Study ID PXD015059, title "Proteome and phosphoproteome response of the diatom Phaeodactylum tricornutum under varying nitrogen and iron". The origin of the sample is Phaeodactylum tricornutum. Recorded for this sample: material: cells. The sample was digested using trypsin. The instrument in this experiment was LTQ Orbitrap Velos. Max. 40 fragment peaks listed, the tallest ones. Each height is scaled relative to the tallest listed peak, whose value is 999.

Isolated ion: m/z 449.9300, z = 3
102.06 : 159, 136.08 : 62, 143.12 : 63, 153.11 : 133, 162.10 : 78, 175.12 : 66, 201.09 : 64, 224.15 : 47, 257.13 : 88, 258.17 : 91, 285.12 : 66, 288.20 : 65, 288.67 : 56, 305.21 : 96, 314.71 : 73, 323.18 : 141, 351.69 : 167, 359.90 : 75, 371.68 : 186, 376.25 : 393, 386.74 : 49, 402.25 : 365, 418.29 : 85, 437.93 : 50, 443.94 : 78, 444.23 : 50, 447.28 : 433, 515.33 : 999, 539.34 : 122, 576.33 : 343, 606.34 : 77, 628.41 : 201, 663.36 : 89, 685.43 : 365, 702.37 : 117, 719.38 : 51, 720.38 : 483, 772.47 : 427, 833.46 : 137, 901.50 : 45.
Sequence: (+304.21)-AAESGIINLR
Estimated confidence: very likely, 90%
Elemental formula: C51[13C]7H102N17[15N]O18; Mass error: -10.6 ppm; Protein: Ribosomal protein L16 (rpl16, F1DGP9); Measured neutral mass: 1346.768 Da; Order not fixed by the main ion series: none
Assigned peaks: immonium E 102.06, y(1) 175.12, AE internal 201.09, y(4)^2+ 258.17, y(2) 288.20, tag ion 305.21, y(5)^2+ 314.71, b(1) 376.25, y(7)^2+ 386.74, y(3) 402.25, precursor-H2O^3+ 443.94, b(2) 447.28, y(4) 515.33, b(3) 576.33, y(5) 628.41, b(4) 663.36, y(6) 685.43, b(5)-H2O 702.37, b(5) 720.38, y(7) 772.47, b(6) 833.46, y(8) 901.50